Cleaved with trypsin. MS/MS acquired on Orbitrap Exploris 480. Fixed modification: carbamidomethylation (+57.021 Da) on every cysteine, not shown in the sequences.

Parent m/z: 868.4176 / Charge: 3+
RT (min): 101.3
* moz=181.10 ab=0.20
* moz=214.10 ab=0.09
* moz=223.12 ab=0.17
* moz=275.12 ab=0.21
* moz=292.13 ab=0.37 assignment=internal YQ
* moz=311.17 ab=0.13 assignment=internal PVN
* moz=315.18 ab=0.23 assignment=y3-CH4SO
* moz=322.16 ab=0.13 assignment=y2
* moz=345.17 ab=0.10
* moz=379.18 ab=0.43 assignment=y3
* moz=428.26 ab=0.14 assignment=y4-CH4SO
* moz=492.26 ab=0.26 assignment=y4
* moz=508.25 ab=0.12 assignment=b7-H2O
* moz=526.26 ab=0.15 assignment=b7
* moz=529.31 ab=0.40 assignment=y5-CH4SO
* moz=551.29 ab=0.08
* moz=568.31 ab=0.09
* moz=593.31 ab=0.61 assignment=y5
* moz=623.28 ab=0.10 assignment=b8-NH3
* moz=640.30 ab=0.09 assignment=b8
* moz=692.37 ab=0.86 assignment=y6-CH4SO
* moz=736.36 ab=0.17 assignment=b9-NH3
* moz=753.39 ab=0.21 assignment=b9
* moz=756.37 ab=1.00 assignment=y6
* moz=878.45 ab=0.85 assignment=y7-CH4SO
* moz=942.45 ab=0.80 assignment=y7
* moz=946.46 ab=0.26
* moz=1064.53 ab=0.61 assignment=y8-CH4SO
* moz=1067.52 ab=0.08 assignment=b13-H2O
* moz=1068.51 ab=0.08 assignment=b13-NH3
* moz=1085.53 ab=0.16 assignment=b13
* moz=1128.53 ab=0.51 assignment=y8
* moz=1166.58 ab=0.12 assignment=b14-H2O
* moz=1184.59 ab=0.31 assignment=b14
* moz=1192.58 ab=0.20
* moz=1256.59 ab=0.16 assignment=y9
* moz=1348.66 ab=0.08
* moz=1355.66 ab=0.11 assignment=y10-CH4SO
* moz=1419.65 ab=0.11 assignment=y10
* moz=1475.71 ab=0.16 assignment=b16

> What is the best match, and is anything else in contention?
GGASGPVNISTSGVYQWWYTIGM[Oxidation]R
Assignment confidence: 0.99

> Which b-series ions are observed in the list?
b7, b8, b9, b13, b14 and b16.